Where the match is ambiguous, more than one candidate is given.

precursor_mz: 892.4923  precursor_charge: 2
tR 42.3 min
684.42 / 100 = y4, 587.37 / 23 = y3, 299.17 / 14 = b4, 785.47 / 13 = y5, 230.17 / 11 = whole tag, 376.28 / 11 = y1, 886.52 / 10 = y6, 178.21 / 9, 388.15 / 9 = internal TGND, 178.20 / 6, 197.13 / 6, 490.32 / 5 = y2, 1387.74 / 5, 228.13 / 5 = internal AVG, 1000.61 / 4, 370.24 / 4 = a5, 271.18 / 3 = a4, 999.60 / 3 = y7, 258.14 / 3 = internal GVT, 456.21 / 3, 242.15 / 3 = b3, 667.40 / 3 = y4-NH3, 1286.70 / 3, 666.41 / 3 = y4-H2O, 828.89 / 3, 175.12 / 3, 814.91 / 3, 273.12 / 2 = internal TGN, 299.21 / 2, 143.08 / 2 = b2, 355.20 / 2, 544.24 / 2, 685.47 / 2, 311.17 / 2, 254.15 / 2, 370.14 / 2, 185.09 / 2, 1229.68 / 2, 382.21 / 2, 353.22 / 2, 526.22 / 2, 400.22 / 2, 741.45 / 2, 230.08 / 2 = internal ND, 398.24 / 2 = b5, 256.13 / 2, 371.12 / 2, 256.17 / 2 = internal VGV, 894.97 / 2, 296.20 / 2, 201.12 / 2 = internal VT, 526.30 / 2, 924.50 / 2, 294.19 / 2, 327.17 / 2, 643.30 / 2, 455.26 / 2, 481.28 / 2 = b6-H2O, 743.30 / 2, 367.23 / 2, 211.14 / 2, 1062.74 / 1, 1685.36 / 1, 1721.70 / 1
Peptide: AAVGVTGNDITTPPNK(tmt)
How sure: 0.99
Mods: a TMT 6/10/11-plex tag on K16
Elemental formula: C74[13C]4H131N20[15N]O26
Calculated mass: 1782.9679 Da
Share of listed intensity explained: 71%
Bond coverage: 11 of 15
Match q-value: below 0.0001
From protein: Microtubule-associated protein 4 (Map4, P27546)
Neutral mass: 1782.970 Da

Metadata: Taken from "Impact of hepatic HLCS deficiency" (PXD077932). The sample was taken from Mus musculus. Conditions of this sample: run type: fraction series; material: liver; genotype: Hlcs floxed; time: 24 h fasted; tmt mix: eGFP-injected control and iCre-injected Hlcs liver knockout; fraction: 22. Cleaved with trypsin. Tandem mass spectra were obtained on Orbitrap Fusion Lumos by means of HCD fragmentation.